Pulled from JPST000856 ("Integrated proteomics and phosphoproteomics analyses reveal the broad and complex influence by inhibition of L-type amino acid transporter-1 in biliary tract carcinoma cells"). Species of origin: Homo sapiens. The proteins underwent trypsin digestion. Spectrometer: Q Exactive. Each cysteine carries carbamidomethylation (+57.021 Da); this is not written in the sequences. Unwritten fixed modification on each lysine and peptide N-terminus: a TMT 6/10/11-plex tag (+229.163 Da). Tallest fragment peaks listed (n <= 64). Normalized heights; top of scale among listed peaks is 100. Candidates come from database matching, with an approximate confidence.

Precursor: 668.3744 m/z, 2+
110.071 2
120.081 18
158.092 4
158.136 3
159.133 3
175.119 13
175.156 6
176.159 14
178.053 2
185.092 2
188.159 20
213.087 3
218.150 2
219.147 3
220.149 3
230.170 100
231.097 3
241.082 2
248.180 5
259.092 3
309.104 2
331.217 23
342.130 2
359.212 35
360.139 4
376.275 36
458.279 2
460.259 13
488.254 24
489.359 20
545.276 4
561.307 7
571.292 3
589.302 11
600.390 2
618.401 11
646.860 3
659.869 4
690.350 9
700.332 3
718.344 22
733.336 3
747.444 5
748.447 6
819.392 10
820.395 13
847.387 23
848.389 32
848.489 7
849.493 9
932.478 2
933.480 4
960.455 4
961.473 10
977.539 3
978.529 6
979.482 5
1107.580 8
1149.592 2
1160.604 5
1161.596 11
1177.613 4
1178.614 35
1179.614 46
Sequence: EETEELK [99%]
Modifications: only the fixed ones | Formula: C52[13C]8H100N10[15N]2O21 | Theoretical neutral mass: 1334.7335 Da | Precursor error: +0.6 ppm | Matched intensity: 53% | Bond coverage: 6 of 6 | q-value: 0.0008
Fragment annotation:
| m/z | ion |
|---|---|
| 376.275 | y1+ |
| 489.359 | y2+ |
| 618.401 | y3+ |
| 747.444 | y4+ |
| 848.489 | y5+ |
| 977.539 | y6+ |
| 359.212 | b1+ |
| 488.254 | b2+ |
| 589.302 | b3+ |
| 718.344 | b4+ |
| 847.387 | b5+ |
| 600.390 | y3-H2O+ |
| 571.292 | b3-H2O+ |
| 700.332 | b4-H2O+ |
| 331.217 | a1+ |
| 460.259 | a2+ |
| 561.307 | a3+ |
| 690.350 | a4+ |
| 819.392 | a5+ |
| 342.130 | int. ETE-H2O |
| 360.139 | int. ETE |
| 230.170 | intact tag |